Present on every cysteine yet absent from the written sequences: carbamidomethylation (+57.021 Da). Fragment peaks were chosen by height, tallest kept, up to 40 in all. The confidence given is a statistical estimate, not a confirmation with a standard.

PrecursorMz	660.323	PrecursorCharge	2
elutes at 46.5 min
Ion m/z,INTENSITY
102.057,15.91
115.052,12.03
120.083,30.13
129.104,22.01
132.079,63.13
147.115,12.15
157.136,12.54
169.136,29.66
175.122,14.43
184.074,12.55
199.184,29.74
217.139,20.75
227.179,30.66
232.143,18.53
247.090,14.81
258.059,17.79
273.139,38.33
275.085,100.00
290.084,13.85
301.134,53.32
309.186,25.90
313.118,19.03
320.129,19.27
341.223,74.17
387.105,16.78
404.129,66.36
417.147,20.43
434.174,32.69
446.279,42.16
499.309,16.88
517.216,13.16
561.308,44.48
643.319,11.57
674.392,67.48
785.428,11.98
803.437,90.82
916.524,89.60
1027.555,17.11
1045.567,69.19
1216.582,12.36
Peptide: NCELELDTLGR
Match confidence: confident
Mods: only the fixed ones
Monoisotopic mass: 1318.6187 Da
Explained intensity: 55%
Cleavages seen: 8 of 10
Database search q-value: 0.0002
Precursor neutral mass: 1318.631 Da
Labelled peaks: 275.085 -> b2; 803.437 -> y7; 916.524 -> y8; 1045.567 -> y9; 674.392 -> y6; 404.129 -> b3; 561.308 -> y5; 446.279 -> y4; 232.143 -> y2; 258.059 -> b2-NH3; 1027.555 -> y9-H2O; 387.105 -> b3-NH3; 102.057 -> immonium E; 247.090 -> a2; 175.122 -> y1; 290.084 -> int CE; 517.216 -> b4; 785.428 -> y7-H2O

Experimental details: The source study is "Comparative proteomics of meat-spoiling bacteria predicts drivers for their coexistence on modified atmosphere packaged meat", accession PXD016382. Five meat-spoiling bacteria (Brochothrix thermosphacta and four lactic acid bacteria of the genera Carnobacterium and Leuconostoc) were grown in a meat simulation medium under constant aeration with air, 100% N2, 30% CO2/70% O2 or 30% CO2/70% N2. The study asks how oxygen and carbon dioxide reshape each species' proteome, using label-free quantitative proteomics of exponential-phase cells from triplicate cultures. Proteolysis: trypsin. Precursors were fragmented using HCD; instrument: Q Exactive HF-X.